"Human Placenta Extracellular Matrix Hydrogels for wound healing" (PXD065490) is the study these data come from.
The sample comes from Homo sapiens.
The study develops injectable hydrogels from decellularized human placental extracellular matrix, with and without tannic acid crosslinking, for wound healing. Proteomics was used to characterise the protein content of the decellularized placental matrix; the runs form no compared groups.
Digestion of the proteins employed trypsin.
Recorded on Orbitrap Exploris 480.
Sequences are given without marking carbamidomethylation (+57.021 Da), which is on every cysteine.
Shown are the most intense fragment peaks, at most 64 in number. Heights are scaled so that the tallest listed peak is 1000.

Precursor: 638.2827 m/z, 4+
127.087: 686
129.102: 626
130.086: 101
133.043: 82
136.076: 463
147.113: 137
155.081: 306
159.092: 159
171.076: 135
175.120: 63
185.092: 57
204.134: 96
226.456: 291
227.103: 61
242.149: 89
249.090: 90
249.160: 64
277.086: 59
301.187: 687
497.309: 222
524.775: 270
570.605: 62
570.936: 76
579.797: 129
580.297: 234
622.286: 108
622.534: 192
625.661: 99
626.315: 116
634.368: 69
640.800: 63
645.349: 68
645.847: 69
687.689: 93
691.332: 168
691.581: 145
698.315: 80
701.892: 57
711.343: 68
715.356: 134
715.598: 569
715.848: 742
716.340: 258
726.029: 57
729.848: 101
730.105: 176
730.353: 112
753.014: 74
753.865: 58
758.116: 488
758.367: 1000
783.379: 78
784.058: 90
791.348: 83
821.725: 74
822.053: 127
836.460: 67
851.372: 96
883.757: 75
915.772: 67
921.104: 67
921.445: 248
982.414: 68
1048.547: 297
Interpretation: M[+15.9949]EQCYLKWDEDECIHPVPGK (99%)
Precursor error: -0.3 ppm; Intensity explained: 30%; Cleavages seen: 10 of 19; Observed mass: 2549.102 Da; Residues whose order the peaks leave open: M1-E2, Q3-L6, E10-I14, P16-V17
Labelled peaks:
301.187 y3+
129.102 y1-H2O+
136.076 imm. Y
497.309 y5+
622.534 precursor-CH4SO++++ 13C
159.092 imm. W
147.113 y1+
622.286 precursor-CH4SO++++
130.086 y1-NH3+
204.134 y2+
249.090 a2+
791.348 y13++
133.043 imm. C(cam)
698.315 y12++
570.936 y14+++ 13C
634.368 y6+
249.160 y5++
640.800 y11++
570.605 y14+++
277.086 b2+